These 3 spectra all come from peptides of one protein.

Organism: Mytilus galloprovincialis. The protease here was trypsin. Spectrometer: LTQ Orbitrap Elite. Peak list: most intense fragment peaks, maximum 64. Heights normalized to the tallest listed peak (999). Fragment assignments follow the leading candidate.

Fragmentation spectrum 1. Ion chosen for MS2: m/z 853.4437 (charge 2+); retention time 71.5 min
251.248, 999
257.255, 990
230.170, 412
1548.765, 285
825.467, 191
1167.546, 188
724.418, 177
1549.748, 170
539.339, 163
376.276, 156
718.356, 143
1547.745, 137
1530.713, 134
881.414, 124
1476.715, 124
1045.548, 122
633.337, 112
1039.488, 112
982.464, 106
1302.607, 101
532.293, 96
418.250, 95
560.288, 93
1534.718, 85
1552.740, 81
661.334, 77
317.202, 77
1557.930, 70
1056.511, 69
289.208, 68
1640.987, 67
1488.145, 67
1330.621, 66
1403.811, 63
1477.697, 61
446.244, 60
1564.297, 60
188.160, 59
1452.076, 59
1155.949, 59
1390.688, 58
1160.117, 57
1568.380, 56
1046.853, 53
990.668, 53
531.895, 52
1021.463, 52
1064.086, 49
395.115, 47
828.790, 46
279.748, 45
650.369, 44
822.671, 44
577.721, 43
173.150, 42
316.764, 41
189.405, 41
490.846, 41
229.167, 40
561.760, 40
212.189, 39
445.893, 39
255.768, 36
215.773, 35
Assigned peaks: 376.276 is y(1) +K(+229.16), 539.339 is y(2) +Y, 724.418 is y(4) +GQ, 825.467 is y(5) +T, 1045.548 is y(7) +GY, 317.202 is b(1) +(+229.16)-S, 446.244 is b(2) +E, 560.288 is b(3) +N, 661.334 is b(4) +T, 718.356 is b(5) +G, 881.414 is b(6) +Y, 982.464 is b(7) +T, 1039.488 is b(8) +G, 1167.546 is b(9) +Q, 1330.621 is b(10) +Y, 650.369 is y(3)-NH3, 289.208 is a(1), 418.250 is a(2), 532.293 is a(3), 633.337 is a(4), 1302.607 is a(10), 230.170 is intact tag
Assignment: (+229.16)-SENTGYTGQYK(+229.16)
Conf.: near certain, 99%

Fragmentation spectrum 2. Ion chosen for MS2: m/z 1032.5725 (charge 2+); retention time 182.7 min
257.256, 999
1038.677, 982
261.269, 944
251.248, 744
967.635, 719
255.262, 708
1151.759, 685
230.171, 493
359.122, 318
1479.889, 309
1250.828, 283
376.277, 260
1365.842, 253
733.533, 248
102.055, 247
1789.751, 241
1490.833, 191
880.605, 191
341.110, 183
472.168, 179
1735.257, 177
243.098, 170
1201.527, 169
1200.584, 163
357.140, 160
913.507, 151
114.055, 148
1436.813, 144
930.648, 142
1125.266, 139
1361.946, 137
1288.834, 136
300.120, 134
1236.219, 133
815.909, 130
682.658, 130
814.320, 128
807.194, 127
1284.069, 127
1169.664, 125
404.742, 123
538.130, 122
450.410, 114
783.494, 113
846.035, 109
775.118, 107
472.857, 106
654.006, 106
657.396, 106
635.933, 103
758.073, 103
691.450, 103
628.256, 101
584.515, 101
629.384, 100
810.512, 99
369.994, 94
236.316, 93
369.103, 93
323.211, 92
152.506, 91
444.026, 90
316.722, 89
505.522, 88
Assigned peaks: 376.277 is y(1) +K(+229.16), 733.533 is y(2) +K(+229.16), 880.605 is y(3) +F, 967.635 is y(4) +S, 1038.677 is y(5) +A, 1151.759 is y(6) +I, 1250.828 is y(7) +V, 1365.842 is y(8) +D, 1479.889 is y(9) +N, 114.055 is b(1) +(+42.01)-A, 243.098 is b(2) +E, 300.120 is b(3) +G, 357.140 is b(4) +G, 472.168 is b(5) +D, 814.320 is b(8) +IND, 359.122 is internal EGGD, 102.055 is E immonium, 230.171 is intact tag
Assignment: (+42.01)-AEGGDINDVIASFK(+229.16)K(+229.16)
Conf.: near certain, 99%

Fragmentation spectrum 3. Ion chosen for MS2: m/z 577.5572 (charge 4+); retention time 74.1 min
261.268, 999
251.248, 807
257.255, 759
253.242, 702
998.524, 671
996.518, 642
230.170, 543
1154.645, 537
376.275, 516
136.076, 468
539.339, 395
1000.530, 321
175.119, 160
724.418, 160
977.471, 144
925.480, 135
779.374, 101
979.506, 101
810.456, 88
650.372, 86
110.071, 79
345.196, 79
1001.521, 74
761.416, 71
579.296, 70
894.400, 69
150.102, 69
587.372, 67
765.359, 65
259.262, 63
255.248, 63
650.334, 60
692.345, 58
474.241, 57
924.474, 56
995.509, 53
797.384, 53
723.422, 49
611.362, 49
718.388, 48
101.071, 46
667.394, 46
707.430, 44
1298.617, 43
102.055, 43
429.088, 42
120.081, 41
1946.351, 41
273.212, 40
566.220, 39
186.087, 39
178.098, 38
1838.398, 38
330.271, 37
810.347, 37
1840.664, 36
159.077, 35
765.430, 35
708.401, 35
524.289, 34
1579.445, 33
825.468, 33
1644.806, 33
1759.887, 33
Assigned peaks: 376.275 is y(1) +K(+229.16), 539.339 is y(2) +Y, 667.394 is y(3) +Q, 724.418 is y(4) +G, 825.468 is y(5) +T, 650.334 is y(13) 3+, 474.241 is b(2) +(+229.16)-ED, 524.289 is b(5) 2+ +K(+229.16)SE, 650.372 is y(3)-NH3, 101.071 is Q immonium, 102.055 is E immonium, 136.076 is Y immonium, 230.170 is intact tag
Assignment: (+229.16)-EDK(+229.16)SENTGYTGQYK(+229.16)
Conf.: near certain, 99%

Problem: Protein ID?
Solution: Tubulin polymerization-promoting protein family member 3 (MGAL_10B070910, A0A8B6EIH5).

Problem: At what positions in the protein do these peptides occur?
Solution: AEGGDINDVIASFKK (2-16), EDKSENTGYTGQYK (158-171), SENTGYTGQYK (161-171).

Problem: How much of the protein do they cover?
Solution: Together they cover 29 out of 179 residues (16%).